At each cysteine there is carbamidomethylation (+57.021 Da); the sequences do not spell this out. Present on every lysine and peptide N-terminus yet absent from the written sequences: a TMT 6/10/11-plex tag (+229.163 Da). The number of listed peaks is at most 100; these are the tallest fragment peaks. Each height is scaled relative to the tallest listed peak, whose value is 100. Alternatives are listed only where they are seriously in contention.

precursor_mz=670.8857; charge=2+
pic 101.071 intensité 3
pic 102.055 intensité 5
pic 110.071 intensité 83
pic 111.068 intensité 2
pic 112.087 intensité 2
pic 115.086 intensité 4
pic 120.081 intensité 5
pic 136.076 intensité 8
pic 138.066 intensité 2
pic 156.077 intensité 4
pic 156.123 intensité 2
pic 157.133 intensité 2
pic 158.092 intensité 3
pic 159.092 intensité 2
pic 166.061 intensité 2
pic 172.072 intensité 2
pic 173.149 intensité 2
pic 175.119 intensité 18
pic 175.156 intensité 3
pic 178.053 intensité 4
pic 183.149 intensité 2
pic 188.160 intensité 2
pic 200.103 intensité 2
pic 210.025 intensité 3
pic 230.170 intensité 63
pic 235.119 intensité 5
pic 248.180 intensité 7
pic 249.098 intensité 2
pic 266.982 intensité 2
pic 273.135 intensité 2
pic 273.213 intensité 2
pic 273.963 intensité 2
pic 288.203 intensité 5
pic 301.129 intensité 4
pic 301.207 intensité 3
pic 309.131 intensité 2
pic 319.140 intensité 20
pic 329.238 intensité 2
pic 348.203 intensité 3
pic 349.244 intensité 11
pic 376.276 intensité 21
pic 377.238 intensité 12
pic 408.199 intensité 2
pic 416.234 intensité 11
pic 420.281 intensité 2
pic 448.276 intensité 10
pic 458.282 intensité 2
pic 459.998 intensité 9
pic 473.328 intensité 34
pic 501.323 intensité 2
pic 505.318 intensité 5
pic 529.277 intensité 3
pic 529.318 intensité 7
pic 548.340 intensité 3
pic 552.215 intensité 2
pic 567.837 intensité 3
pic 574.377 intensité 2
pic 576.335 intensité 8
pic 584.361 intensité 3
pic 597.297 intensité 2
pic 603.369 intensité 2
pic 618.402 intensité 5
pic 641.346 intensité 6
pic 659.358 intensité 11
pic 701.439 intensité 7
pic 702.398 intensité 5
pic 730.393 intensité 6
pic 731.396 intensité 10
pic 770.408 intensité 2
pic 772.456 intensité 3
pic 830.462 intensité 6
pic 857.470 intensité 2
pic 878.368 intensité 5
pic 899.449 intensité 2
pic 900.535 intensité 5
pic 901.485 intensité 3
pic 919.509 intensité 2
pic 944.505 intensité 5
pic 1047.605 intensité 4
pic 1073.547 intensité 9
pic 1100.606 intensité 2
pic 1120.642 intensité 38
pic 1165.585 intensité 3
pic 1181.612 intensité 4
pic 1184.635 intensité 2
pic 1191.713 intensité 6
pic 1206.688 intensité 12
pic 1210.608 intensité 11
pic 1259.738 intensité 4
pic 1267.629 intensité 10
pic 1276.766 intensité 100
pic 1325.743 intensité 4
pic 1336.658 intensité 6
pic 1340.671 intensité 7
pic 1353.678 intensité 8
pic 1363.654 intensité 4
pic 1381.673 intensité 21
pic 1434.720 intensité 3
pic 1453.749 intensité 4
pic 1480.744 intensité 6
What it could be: {"FAQM[+15.9949]LEK": 0.90}
Modifications: oxidation on M4; Molecular formula: C55[13C]8H103N11[15N]2O16S; Monoisotopic mass: 1339.7576 Da; Precursor error: -0.5 ppm; Matched intensity: 21%; Bonds covered: 6 of 6; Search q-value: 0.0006; Taxon: Homo sapiens; Measured neutral mass: 1339.757 Da; Order not fixed by the main ion series: none
Peaks accounted for: cleaved tag = 230.17, y1 = 376.28, b1 = 377.24, a1 = 349.24, b2 = 448.28, b3 = 576.34, y4-CH4SO = 701.44, E immonium = 102.06, y2 = 505.32, y6-CH4SO = 900.54, y3 = 618.40, F immonium = 120.08, Q immonium = 101.07, a3 = 548.34, b5-CH4SO = 772.46, a2 = 420.28

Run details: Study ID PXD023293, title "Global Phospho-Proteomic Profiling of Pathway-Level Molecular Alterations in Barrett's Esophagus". The sample analysed here came from Homo sapiens. Experimental condition: material: esophageal biopsy; multiplexed: Barrett's esophagus, paired adjacent normal and non-Barrett's control biopsies. enzyme=trypsin. The peptides were measured on Q Exactive HF-X. Fragment peaks have been charge-reduced to 1+ wherever their charge could be determined.